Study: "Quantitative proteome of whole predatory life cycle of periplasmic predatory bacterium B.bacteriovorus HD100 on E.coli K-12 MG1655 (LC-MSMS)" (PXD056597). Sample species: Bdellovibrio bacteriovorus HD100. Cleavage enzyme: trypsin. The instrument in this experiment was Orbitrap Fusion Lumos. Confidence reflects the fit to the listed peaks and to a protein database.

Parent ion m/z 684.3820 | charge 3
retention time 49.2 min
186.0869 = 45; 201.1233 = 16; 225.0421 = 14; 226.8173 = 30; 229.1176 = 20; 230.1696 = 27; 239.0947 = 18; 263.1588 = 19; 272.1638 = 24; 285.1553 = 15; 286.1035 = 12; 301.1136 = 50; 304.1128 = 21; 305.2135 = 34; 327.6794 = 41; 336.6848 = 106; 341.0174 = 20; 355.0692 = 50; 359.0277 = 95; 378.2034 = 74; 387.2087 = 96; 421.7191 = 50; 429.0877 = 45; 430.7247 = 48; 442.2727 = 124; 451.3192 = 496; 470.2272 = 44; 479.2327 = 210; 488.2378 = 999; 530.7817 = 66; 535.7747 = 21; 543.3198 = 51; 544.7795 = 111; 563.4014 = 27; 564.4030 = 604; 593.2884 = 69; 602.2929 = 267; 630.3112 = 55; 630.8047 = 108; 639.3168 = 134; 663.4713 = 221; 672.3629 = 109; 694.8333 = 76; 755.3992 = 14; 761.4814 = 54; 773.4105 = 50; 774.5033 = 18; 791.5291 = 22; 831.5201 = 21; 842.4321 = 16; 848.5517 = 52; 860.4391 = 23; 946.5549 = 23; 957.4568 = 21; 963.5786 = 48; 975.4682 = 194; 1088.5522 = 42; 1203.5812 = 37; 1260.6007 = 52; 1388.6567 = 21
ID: [TMTpro]-HTETSDIDGQVIK[TMTpro]
ID confidence: 99%
Mods: a TMTpro tag on the N-terminus and a TMTpro tag on K13 | Monoisotopic mass: 2050.1192 Da | Precursor mass error: +2.4 ppm | Bond coverage: 12 of 12 | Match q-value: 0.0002 | Source protein: Isoleucine--tRNA ligase (ileS, Q6MKX0) | Position in protein: 1036-1048 | Protein's organism: Bdellovibrio bacteriovorus | Residues whose order the peaks leave open: none
Interpreted peaks: 186.0869: int GQ; 201.1233: int DI-CO; 229.1176: int DI; 263.1588: b(2)-H2O++; 272.1638: b(2)++; 285.1553: int GQV; 286.1035: int TSD-H2O; 301.1136: int DGQ; 304.1128: int TSD; 305.2135: whole tag; 327.6794: b(3)-H2O++; 336.6848: b(3)++; 378.2034: b(4)-H2O++; 387.2087: b(4)++; 421.7191: b(5)-H2O++; 430.7247: b(5)++; 442.2727: b(1)+; 451.3192: y(1)+; 479.2327: b(6)-H2O++; 488.2378: b(6)++; 535.7747: b(7)-H2O++; 543.3198: b(2)+; 544.7795: b(7)++; 564.4030: y(2)+; 593.2884: b(8)-H2O++; 602.2929: b(8)++; 630.8047: b(9)++; 663.4713: y(3)+; 672.3629: b(3)+; 694.8333: b(10)++; 755.3992: b(4)-H2O+; 773.4105: b(4)+; 774.5033: y(4)-NH3+; 791.5291: y(4)+; 831.5201: y(5)-NH3+; 842.4321: b(5)-H2O+; 848.5517: y(5)+; 860.4391: b(5)+; 946.5549: y(6)-NH3+; 957.4568: b(6)-H2O+; 963.5786: y(6)+; 975.4682: b(6)+; 1088.5522: b(7)+; 1203.5812: b(8)+; 1260.6007: b(9)+; 1388.6567: b(10)+